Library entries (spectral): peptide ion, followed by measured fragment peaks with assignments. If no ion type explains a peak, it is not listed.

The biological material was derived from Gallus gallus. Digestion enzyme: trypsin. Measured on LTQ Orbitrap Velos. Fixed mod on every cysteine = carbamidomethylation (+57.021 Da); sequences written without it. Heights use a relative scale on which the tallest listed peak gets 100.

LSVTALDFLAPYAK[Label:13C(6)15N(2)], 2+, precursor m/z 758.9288
120.081/100 immonium F|136.076/9 immonium Y|173.129/15 a2|183.113/8 b2-H2O|
201.124/26 b2|226.165/6 y2|282.181/17 b3-H2O|359.193/5 SVTA internal|
383.230/4 b4-H2O|447.225/4 ALDF internal|454.268/11 b5-H2O|486.281/59 y4|
557.317/20 y5|670.404/9 y6|817.471/14 y7|932.497/37 y8|
1045.581/36 y9|1116.618/26 y10|1217.667/33 y11|1316.724/5 y12
Est. probability: 99%

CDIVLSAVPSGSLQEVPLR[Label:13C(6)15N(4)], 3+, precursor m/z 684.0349
101.072/52 immonium Q|102.055/57 immonium E|133.043/15 a1|185.128/42 y1|
276.066/16 b2|389.149/29 b3|395.265/43 y3|488.216/18 b4|
494.331/15 y4|596.833/69 y11 2+|623.379/18 y5|670.329/17 b6-H2O|
741.361/27 b7-H2O|759.371/18 b7|858.438/39 b8|1008.568/20 y9|
1095.615/19 y10|1192.660/100 y11
Est. probability: 99%